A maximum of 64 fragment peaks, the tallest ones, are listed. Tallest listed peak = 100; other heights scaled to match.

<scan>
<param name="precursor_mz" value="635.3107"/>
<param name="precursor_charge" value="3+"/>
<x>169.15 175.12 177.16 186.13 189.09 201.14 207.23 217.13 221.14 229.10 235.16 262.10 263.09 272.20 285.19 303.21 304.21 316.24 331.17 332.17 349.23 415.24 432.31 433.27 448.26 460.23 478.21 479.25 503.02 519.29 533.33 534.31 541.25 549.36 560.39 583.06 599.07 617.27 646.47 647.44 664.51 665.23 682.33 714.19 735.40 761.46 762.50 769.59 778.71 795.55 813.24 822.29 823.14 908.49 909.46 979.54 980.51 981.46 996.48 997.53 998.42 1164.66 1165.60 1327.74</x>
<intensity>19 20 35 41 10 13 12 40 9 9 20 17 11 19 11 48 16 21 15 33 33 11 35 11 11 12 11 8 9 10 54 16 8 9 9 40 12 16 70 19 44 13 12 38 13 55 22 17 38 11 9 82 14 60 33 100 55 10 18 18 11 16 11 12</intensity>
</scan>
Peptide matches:
* GGFSEVYK[Carbamidomethyl]AFDLTEQR | moderate
Observed mass: 1902.910 Da
Peak identities: 175.12 is y1; 262.10 is b3; 285.19 is y2-H2O; 303.21 is y2; 331.17 is b4-H2O; 349.23 is b4; 415.24 is y3-NH3; 432.31 is y3; 433.27 is y3 isotope; 460.23 is b5-H2O; 478.21 is b5; 533.33 is y4; 534.31 is y4 isotope; 549.36 is a6; 583.06 is y9^2; 646.47 is y5; 647.44 is y5 isotope; 664.51 is y10^2; 714.19 is y11^2; 761.46 is y6; 762.50 is y6 isotope; 769.59 is y12-H2O^2; 778.71 is y12^2; 822.29 is y13^2; 908.49 is y7; 909.46 is y7 isotope; 979.54 is y8; 980.51 is y8 isotope; 996.48 is b9; 1164.66 is y9; 1165.60 is y9 isotope; 1327.74 is y10

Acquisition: The sample is from Homo sapiens. The sample: strain: HEK293T; material: cells; treatment: tandem affinity purification with SFB-TLK1 bait; extract: streptavidin and S-protein affinity purified complexes. The digesting enzyme was trypsin. Mass spectrometer used: Orbitrap Fusion Lumos. Fragments were measured at unit resolution, so match them within 0.5 m/z.